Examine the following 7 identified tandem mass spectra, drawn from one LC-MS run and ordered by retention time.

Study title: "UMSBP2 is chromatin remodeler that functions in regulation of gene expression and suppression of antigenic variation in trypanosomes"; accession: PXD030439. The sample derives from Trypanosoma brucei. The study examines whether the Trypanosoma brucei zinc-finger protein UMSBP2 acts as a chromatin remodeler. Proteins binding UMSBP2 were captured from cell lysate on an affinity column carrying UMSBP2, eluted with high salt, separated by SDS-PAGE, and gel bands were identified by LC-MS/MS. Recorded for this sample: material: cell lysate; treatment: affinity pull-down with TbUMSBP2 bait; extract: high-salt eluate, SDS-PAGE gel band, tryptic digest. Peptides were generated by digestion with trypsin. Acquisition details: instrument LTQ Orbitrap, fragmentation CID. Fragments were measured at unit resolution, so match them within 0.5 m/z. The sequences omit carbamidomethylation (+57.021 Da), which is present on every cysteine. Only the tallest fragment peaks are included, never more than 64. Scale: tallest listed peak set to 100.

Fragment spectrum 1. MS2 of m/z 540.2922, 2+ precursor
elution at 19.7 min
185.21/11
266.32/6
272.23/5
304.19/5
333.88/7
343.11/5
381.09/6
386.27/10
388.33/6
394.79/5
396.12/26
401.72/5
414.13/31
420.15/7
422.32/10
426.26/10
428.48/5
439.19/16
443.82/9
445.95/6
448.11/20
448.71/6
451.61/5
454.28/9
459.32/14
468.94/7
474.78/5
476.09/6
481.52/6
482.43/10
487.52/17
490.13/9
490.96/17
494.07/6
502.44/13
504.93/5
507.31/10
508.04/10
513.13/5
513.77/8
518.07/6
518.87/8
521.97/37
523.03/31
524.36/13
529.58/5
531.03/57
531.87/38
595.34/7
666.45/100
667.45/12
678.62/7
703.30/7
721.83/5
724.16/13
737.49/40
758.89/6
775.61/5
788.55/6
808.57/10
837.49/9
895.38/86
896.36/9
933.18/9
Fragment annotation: y4 at 482.43, y6 +PS at 666.45, y6^2 at 333.88, y7 +A at 737.49, y8 +A at 808.57, y9 +S at 895.38, y10^2 +I at 504.93, b2 +AI at 185.21, b3 +S at 272.23, b4 +A at 343.11, b5 +A at 414.13, parent-H2O^2 at 531.03, y6 iso1 at 667.45, y9 iso1 at 896.36
Assignment: AISAAPSTAYK
Confidence: confident
Mass error: +3.7 ppm
Bonds covered: 6 of 10
Measured neutral mass: 1078.570 Da

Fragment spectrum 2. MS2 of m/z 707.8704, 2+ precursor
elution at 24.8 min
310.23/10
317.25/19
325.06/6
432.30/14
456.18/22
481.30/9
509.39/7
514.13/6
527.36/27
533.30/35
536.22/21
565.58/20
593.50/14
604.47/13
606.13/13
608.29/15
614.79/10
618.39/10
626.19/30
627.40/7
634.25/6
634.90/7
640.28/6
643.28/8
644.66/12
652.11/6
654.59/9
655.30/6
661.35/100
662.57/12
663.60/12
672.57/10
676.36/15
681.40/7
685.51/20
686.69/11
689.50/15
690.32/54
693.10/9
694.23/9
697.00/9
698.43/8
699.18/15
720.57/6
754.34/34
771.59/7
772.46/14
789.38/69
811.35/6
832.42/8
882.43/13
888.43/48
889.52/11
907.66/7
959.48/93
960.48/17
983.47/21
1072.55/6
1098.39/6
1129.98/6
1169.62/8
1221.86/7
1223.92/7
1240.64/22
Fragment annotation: y3 +AAR at 317.25, y4 +D at 432.30, y5 +T at 533.30, y6 +A at 604.47, y7 +G at 661.35, y8 +Q at 789.38, y9 +V at 888.43, y10 +A at 959.48, y11 +I at 1072.55, y12^2 +G at 565.58, y13^2 +V at 614.79, y14^2 +D at 672.57, b5 at 456.18, b6 +A at 527.36, b7 +V at 626.19, b8 +Q at 754.34, b9 +G at 811.35, b10 +A at 882.43, b11 +T at 983.47, b12 +D at 1098.39, b13 +A at 1169.62, b14 +A at 1240.64, y7-H2O at 643.28, y8-NH3 at 772.46, b4-H2O at 325.06, b6-H2O at 509.39, b7-H2O at 608.29, parent-H2O^2 at 699.18, y9 iso1 at 889.52, y10 iso1 at 960.48
Assignment: ADVGIAVQGATDAAR
Confidence: confident
Mass error: +3.6 ppm
Bonds covered: 14 of 14
Measured neutral mass: 1413.726 Da

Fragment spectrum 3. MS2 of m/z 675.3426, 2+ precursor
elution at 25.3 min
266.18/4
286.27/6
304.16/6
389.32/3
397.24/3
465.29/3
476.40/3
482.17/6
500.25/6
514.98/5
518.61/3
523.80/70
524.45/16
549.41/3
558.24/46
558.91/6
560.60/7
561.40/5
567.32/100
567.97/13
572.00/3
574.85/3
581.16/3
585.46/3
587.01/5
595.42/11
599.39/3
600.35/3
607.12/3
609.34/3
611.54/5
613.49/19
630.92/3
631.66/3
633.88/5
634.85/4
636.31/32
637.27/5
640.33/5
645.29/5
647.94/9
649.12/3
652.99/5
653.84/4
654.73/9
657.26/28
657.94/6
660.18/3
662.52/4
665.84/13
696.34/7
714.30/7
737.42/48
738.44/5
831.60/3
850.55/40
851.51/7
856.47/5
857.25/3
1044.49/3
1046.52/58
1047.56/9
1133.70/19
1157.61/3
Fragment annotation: y3 +TLR at 389.32, y4 +S at 476.40, y5 +C at 636.31, y6 +T at 737.42, y7 +L at 850.55, y9 +PV at 1046.52, y9^2 at 523.80, y10 +S at 1133.70, y10^2 at 567.32, b3 +SES at 304.16, b5 +PV at 500.25, b6 +L at 613.49, b7 +T at 714.30, b3-H2O at 286.27, b5-H2O at 482.17, b6-H2O at 595.42, b7-H2O at 696.34, b8-H2O at 856.47, b10-H2O at 1044.49, b11-H2O at 1157.61, y5 iso1 at 637.27, y6 iso1 at 738.44, y7 iso1 at 851.51, y9 iso1 at 1047.56
Assignment: SESPVLTCSTLR
Confidence: confident
Mass error: +3.7 ppm
Bonds covered: 7 of 11
Measured neutral mass: 1348.671 Da

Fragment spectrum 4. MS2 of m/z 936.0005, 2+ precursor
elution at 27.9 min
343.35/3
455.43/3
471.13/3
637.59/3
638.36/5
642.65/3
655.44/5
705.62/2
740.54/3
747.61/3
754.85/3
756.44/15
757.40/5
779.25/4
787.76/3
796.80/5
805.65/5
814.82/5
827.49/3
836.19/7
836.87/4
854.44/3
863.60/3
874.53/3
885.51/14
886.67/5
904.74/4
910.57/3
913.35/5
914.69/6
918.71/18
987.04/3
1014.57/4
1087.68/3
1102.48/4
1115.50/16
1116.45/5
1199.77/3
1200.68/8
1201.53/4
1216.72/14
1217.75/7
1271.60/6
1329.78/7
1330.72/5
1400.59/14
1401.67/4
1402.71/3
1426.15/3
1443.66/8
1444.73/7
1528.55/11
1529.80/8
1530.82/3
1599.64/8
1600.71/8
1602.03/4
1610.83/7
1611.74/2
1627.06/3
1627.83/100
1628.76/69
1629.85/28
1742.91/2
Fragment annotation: y3 +VPK at 343.35, y4 +Q at 471.13, y7 +ERE at 885.51, y8 +E at 1014.57, y10 +TT at 1216.72, y11 +L at 1329.78, y12 +N at 1443.66, y14^2 +NI at 836.19, b6 at 655.44, b11 at 1271.60, b12 +E at 1400.59, b13 +Q at 1528.55, b14 +V at 1627.83, b6-NH3 at 638.36, b14-NH3 at 1610.83, y6 or b7 at 756.44, y9 or b10 at 1115.50, y7 iso1 at 886.67, y10 iso1 at 1217.75, y11 iso1 at 1330.72, b12 iso1 at 1401.67, y12 iso1 at 1444.73, b14-NH3 iso1 at 1611.74, b14 iso1 at 1628.76
Assignment: SLNINLTTEEREQVPK
Confidence: confident
Mass error: +3.7 ppm
Bonds covered: 10 of 15
Measured neutral mass: 1869.986 Da

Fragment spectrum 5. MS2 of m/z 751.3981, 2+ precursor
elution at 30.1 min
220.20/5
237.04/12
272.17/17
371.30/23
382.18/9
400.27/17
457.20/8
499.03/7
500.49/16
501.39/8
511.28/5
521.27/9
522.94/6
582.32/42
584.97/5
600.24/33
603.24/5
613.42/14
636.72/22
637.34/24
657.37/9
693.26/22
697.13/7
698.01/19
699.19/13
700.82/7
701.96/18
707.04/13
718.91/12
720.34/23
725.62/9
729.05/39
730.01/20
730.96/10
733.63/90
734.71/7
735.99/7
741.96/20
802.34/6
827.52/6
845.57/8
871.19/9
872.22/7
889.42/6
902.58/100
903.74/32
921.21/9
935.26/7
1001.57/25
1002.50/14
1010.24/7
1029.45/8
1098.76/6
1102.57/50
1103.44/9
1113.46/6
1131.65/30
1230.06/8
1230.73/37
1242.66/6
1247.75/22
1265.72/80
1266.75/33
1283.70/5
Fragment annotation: y2 +PR at 272.17, y3 +V at 371.30, y4 +E at 500.49, y5 +I at 613.42, y7 +TM at 845.57, y8 +G at 902.58, y9 +V at 1001.57, y10 +T at 1102.57, y11 +Y at 1265.72, y12^2 +H at 701.96, b3 +VHY at 400.27, b5 +TV at 600.24, b6 +G at 657.37, b8 +TM at 889.42, b10 +IE at 1131.65, b11 +V at 1230.73, y7-H2O at 827.52, y11-H2O at 1247.75, b2-NH3 at 220.20, b3-H2O at 382.18, b5-H2O at 582.32, b10-H2O at 1113.46, y8 iso1 at 903.74, y10 iso1 at 1103.44, y11 iso1 at 1266.75
Assignment: VHYTVGTMIEVPR
Confidence: confident
Mass error: +3.8 ppm
Bonds covered: 10 of 12
Measured neutral mass: 1500.782 Da

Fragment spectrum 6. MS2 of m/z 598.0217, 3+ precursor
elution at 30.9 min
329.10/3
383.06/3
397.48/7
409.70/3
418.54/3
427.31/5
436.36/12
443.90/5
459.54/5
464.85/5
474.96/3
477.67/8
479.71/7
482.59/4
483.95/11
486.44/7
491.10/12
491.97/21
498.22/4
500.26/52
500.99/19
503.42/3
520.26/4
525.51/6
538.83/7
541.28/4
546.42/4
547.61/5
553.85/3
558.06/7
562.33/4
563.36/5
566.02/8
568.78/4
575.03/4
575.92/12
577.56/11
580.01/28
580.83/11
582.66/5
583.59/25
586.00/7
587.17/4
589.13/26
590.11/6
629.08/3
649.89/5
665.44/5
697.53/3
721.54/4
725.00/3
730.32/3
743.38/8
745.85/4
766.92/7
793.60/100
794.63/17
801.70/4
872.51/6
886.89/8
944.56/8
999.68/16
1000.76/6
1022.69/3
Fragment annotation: y4 at 486.44, y5 +P at 583.59, y7 +PL at 793.60, y10^2 +QGA at 525.51, b8 at 743.38, b9^2 +Q at 436.36, b11 +GA at 999.68, b11^2 at 500.26, y7 iso1 at 794.63, b11 iso1 at 1000.76
Assignment: KGASSQALQGAPLPVVIR
Confidence: fairly confident
Mass error: +3.7 ppm
Bonds covered: 5 of 17
Measured neutral mass: 1791.043 Da

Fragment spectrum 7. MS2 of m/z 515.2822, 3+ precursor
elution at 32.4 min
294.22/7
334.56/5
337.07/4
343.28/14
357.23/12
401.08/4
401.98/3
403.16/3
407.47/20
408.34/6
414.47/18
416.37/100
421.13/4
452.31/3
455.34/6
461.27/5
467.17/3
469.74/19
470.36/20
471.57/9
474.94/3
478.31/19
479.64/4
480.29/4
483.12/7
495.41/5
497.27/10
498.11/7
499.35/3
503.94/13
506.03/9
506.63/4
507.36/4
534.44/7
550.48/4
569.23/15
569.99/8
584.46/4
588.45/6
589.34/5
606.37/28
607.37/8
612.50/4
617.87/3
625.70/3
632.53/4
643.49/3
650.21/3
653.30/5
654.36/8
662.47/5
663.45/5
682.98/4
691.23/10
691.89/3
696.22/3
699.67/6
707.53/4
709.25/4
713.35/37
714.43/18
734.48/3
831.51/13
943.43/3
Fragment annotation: y2 +FK at 294.22, y4 +AL at 478.31, y5 +Q at 606.37, y6 +Q at 734.48, y7 +P at 831.51, y7^2 at 416.37, y11^2 at 662.47, y12^2 +G at 691.23, b5 at 584.46, b6 +E at 713.35, b6^2 at 357.23, b8^2 +PQ at 469.74, b10^2 +QA at 569.23, y5 iso1 at 607.37, b6 iso1 at 714.43
Assignment: YGIHIEPQQALFK
Confidence: confident
Mass error: +3.4 ppm
Bonds covered: 9 of 12
Measured neutral mass: 1542.825 Da